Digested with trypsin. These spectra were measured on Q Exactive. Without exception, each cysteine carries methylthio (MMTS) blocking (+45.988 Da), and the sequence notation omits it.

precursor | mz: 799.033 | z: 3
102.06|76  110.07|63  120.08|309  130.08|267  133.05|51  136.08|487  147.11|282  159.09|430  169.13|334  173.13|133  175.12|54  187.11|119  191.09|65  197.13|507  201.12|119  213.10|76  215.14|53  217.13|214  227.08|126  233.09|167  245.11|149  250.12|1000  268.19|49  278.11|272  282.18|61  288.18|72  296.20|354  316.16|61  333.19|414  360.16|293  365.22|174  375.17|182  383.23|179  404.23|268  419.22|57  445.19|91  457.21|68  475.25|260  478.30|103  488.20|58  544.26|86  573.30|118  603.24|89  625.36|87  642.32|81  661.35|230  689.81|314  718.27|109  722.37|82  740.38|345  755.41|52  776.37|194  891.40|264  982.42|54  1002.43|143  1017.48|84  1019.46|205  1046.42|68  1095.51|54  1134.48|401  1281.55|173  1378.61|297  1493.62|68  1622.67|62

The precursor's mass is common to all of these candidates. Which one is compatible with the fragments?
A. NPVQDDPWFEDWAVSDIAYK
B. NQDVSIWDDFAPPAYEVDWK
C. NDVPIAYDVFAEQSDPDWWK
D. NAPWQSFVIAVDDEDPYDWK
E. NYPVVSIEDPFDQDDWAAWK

Answer: E

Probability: 99%
Ions assigned:
imm E: 102.06
imm F: 120.08
imm Y: 136.08
y1+: 147.11
imm W: 159.09
SI-CO internal: 173.13
VS internal: 187.11
PV internal: 197.13
SI internal: 201.12
a2+: 250.12
PVV internal: 296.20
y2+: 333.19
DPF internal: 360.16
b3+: 375.17
PVVS internal: 383.23
y3+: 404.23
SIED internal: 445.19
b4-NH3+: 457.21
b5+: 573.30
PFDQD internal: 603.24
b6-H2O+: 642.32
y5+: 661.35
y11++: 689.81
PFDQDD internal: 718.27
b7-H2O+: 755.41
y6+: 776.37
y7+: 891.40
y8-NH3+: 1002.43
b9+: 1017.48
y8+: 1019.46
y9+: 1134.48
y10+: 1281.55
y11+: 1378.61
y13+: 1622.67